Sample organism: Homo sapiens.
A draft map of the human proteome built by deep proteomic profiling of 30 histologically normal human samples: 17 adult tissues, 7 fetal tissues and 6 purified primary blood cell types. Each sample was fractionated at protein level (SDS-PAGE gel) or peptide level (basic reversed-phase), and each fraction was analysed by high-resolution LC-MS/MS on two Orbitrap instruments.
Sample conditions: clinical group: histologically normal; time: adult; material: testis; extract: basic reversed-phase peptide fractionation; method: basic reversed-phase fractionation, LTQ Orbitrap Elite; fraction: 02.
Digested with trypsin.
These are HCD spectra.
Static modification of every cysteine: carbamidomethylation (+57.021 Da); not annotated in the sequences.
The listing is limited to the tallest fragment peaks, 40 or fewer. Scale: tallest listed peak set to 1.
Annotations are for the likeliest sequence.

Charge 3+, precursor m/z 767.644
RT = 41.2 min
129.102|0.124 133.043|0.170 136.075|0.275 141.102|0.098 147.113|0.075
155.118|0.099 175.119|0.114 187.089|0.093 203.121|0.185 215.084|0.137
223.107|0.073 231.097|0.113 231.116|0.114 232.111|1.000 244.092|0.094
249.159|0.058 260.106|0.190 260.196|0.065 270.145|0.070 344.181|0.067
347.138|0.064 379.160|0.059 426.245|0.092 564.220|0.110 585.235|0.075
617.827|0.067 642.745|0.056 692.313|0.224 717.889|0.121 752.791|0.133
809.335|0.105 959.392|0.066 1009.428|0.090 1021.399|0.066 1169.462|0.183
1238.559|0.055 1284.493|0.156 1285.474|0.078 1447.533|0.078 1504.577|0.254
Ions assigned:
133.04	a1
136.08	immonium Y
175.12	y1
232.11	a2
260.11	b2
347.14	b3
564.22	y4
585.24	y9^2+
642.75	y10^2+
692.31	y5
752.79	y12^2+
809.34	y13^2+
1009.43	y8
1021.40	y17^2+
1169.46	y9
1284.49	y10
1504.58	y12
Match: CVSSSYLGYDCTTDKCNDR
Conf.: firm
Mods: only the fixed ones | Share of listed intensity explained: 61% | Bond coverage: 10 of 18 | Organism: Homo sapiens | Observed mass: 2299.910 Da | Residues the ladder does not order: C1-V2, S4-Y6, G8-Y9, T12-D14, C16-D18